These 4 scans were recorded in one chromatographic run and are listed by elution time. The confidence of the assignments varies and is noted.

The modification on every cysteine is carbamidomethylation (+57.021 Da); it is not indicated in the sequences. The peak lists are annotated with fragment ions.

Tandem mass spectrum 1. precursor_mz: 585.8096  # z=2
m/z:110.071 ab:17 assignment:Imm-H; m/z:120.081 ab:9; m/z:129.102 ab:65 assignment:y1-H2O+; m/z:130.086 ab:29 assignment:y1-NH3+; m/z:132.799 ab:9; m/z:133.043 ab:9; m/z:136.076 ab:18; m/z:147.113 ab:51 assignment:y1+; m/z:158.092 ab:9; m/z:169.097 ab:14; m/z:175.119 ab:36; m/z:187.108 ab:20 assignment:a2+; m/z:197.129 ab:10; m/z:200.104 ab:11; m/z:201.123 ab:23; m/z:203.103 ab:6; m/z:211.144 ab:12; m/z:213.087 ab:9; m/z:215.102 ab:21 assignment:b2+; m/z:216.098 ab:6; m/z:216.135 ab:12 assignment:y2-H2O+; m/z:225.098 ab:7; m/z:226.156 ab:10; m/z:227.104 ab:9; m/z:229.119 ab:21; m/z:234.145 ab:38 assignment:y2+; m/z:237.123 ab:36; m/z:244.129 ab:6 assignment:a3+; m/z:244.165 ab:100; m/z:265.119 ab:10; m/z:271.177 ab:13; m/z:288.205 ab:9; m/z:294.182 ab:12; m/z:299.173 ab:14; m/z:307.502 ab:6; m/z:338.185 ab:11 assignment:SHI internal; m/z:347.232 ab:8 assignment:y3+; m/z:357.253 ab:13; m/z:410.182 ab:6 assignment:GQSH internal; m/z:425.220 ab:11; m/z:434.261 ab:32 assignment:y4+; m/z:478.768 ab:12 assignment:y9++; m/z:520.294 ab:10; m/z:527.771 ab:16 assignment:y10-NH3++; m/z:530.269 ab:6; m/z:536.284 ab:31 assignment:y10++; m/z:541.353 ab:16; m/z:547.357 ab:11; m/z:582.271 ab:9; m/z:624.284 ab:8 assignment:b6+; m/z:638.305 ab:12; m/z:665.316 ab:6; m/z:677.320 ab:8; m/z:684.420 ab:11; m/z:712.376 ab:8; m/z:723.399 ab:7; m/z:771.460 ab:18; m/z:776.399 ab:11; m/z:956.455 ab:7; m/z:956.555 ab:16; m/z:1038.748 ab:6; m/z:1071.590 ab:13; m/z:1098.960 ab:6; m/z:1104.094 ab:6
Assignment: VN[Deamidated]GQSHISLSK
ID confidence: 0.99
Next best: none

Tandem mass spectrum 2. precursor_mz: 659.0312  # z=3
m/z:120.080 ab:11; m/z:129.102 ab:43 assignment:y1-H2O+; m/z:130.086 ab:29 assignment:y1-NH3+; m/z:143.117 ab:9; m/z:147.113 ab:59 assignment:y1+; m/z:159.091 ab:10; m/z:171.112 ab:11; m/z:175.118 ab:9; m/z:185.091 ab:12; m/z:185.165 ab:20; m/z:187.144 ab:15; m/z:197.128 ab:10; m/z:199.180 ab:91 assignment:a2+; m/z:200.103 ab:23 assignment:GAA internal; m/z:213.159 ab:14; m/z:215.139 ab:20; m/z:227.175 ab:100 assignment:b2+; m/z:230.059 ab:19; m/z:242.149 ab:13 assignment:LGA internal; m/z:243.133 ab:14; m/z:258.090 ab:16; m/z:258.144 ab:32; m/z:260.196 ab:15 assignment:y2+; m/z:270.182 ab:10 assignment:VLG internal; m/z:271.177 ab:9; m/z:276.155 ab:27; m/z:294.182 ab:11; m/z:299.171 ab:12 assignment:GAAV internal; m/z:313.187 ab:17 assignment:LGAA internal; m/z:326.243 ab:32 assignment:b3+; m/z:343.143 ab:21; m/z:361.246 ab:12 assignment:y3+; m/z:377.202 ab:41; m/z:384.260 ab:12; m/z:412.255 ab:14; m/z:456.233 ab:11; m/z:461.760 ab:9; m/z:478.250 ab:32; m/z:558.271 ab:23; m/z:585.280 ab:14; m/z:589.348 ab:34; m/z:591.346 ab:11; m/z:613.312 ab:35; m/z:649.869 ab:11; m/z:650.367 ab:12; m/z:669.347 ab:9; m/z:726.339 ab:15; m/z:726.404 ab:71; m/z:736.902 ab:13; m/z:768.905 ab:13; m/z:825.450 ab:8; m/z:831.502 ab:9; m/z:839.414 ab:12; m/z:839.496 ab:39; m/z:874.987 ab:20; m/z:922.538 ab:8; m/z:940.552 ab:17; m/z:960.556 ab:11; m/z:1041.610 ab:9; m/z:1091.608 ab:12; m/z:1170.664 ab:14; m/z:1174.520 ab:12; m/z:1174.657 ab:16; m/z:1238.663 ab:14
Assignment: ILVLGAAVMM[Oxidation]ENKPMTLK
ID confidence: 0.50
Next best: ILVLGAAVM[Oxidation]MENKPMTLK, 0.40
Too few site-determining ions to place the modification firmly.

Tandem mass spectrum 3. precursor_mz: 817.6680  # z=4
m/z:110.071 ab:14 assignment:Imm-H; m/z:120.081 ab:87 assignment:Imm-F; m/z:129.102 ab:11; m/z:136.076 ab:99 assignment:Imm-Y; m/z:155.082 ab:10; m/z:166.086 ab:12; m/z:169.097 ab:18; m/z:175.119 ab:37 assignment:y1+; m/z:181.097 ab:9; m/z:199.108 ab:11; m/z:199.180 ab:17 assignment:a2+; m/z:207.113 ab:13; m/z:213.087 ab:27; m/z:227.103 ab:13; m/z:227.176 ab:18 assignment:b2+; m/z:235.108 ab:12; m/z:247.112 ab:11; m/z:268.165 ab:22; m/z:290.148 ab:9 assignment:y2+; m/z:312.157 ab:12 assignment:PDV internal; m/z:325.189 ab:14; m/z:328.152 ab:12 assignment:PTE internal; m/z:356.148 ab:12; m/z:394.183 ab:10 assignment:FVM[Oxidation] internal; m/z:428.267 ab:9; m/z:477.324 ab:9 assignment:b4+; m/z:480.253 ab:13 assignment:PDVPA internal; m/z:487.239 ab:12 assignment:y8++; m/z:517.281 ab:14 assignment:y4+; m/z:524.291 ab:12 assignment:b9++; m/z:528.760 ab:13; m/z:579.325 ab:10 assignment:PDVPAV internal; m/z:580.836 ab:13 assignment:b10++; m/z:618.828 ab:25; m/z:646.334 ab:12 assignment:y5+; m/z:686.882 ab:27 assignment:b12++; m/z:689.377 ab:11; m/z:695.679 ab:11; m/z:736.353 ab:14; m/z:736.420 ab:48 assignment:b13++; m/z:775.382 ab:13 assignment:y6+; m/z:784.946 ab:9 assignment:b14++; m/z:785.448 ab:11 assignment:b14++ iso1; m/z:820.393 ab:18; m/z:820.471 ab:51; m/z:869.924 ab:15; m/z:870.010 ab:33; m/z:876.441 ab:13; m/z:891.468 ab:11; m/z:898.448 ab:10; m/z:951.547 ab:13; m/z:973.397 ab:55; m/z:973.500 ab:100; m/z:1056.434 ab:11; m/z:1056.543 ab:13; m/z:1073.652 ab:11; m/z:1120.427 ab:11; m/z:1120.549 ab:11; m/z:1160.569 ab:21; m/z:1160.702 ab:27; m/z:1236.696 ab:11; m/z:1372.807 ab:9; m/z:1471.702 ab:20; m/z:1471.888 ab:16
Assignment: LLLHSDRDPIPDVPAVYFVM[Oxidation]PTEENIDR
ID confidence: 0.90
Next best: none

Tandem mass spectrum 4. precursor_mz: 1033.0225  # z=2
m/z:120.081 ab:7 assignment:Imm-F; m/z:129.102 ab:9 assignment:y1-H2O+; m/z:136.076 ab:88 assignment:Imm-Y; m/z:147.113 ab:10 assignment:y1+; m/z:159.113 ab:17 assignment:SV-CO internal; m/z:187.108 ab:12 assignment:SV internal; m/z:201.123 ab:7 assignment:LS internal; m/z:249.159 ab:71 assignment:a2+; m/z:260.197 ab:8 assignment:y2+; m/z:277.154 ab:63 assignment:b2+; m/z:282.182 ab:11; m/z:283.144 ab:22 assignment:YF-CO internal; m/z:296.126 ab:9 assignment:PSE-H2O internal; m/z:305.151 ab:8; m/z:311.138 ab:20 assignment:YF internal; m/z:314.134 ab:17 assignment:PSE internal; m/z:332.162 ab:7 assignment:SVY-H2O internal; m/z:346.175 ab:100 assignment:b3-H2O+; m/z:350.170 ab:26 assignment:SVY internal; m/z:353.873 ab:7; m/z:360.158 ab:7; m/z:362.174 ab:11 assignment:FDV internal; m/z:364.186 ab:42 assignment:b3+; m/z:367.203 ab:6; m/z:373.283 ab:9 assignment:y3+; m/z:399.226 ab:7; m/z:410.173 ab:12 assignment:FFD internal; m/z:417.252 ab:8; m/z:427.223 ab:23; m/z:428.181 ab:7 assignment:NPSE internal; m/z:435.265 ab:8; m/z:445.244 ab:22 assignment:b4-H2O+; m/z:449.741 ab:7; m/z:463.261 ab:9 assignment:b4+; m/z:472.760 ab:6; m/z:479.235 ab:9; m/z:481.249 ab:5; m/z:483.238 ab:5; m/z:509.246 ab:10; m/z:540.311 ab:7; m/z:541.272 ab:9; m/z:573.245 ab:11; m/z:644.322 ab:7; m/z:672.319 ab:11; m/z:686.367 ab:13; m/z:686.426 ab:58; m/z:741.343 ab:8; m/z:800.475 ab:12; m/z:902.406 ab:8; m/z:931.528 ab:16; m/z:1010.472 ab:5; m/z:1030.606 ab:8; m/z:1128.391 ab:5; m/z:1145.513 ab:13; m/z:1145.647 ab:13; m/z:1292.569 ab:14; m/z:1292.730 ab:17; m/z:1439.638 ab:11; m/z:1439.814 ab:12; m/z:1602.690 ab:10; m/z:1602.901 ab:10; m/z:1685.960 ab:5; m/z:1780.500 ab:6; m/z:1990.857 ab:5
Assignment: YLSVYFFDVMNPSEILK
ID confidence: 0.90
Next best: none

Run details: Sample species: Homo sapiens. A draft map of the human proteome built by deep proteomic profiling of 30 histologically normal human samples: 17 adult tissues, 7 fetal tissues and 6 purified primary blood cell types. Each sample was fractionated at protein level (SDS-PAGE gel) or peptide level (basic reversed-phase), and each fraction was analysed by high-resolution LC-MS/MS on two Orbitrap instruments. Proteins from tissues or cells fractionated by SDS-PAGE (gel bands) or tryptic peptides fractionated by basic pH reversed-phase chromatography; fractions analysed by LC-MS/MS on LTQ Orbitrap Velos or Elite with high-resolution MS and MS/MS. The sample: clinical group: histologically normal; time: adult; material: adrenal gland; extract: SDS-PAGE gel protein fractionation; method: gel fractionation, LTQ Orbitrap Elite; fraction: 11. How were the ions fragmented? By HCD.